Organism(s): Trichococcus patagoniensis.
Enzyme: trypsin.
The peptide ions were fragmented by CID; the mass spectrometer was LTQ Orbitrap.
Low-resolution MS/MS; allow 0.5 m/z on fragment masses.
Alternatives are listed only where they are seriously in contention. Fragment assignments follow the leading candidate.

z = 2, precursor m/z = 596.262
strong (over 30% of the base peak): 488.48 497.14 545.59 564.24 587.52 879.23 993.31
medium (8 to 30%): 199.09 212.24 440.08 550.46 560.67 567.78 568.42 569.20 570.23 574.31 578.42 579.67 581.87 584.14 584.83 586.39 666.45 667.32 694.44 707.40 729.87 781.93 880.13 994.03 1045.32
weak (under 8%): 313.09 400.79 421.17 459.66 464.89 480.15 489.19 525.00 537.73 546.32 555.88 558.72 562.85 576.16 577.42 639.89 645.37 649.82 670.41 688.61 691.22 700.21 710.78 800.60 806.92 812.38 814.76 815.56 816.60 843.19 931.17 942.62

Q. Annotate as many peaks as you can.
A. 199.09 [b2], 313.09 [b3], 421.17 [y3], 440.08 [y7^2], 497.14 [y8^2], 525.00 [b5], 545.59 [y9^2], 587.52 [precursor-18^2], 667.32 [y5], 879.23 [y7], 880.13 [y7 iso1], 931.17 [b8], 993.31 [y8], 1045.32 [b9]

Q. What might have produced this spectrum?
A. TPNPDVM[+15.9949]C[+57.0215]NK
Confidence: almost certain, 99%

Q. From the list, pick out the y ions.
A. y3, y5, y7, y8 and y9.

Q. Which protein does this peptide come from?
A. tRNA-specific 2-thiouridylase MnmA (mnmA, A0A2T5IR89), residues 96 to 105.

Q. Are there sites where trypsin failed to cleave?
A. No, none.